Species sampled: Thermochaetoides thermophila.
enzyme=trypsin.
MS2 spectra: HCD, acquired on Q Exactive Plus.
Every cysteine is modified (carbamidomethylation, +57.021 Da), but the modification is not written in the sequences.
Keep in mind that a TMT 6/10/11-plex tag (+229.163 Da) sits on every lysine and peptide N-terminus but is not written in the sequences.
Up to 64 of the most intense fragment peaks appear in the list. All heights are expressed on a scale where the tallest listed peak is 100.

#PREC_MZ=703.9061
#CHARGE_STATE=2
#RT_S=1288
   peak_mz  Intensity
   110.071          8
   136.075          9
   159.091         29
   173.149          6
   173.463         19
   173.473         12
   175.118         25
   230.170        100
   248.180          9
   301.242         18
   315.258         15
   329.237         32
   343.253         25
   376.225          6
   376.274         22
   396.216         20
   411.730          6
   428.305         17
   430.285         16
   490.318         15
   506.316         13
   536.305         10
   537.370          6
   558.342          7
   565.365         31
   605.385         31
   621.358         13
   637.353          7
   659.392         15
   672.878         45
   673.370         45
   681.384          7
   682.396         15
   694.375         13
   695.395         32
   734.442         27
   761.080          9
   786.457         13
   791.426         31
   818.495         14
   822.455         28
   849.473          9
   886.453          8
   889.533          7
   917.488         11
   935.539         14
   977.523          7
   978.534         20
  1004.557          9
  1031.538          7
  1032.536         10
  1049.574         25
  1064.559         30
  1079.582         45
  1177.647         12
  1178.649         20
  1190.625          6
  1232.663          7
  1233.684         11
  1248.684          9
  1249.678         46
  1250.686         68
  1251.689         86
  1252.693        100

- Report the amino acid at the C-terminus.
  Lysine (K)

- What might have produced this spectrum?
  #1 LSQDLMNK, 99%

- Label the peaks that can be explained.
  y(1) = 376.274 | y(2) = 490.318 | y(3) = 621.358 | y(4) = 734.442 | y(5) = 849.473 | y(6) = 977.523 | y(7) = 1064.559 | b(1) = 343.253 | b(2) = 430.285 | b(3) = 558.342 | b(4) = 673.370 | b(5) = 786.457 | b(6) = 917.488 | b(7) = 1031.538 | a(1) = 315.258 | precursor-NH3++ = 695.395 | tag ion = 230.170

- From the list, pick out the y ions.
  y1, y2, y3, y4, y5, y6 and y7.

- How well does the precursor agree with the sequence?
  With a calculated m/z of 703.9075, the error comes to -2.0 ppm.

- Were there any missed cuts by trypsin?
  No, none.